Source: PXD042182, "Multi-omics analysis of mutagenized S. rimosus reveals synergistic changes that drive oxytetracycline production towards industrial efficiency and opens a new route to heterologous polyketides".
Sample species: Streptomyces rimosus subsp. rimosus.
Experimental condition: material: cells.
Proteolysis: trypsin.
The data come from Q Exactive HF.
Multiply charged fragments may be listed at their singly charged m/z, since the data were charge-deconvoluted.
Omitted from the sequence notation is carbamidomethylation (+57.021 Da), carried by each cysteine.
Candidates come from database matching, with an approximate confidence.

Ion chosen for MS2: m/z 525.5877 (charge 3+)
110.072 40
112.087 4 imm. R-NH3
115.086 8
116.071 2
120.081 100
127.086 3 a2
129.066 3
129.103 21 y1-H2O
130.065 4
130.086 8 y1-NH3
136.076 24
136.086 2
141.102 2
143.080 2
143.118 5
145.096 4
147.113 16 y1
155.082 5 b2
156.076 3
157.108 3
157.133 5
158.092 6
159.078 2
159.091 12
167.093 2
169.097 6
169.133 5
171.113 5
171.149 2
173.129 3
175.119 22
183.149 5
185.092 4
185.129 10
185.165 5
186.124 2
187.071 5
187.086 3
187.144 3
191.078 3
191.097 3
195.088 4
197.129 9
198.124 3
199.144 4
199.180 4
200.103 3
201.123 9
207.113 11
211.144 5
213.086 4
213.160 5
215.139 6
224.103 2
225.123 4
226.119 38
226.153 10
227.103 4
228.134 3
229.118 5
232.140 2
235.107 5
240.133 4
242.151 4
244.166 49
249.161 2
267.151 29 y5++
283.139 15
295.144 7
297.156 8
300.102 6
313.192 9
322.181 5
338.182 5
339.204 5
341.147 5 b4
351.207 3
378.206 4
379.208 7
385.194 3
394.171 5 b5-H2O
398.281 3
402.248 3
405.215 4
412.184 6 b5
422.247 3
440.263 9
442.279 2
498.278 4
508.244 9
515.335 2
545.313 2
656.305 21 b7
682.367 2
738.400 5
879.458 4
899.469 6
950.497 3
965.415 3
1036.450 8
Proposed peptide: GPGEAMLDRDSADLK
How sure: 0.90
Modifications: none
Chemical formula: C64H107N19O25S
Monoisotopic mass: 1573.7406 Da
Explained intensity: 15%
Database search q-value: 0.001
Order not fixed by the main ion series: G1-P2, G3-E4, M6-L7, D8-D10, S11-L14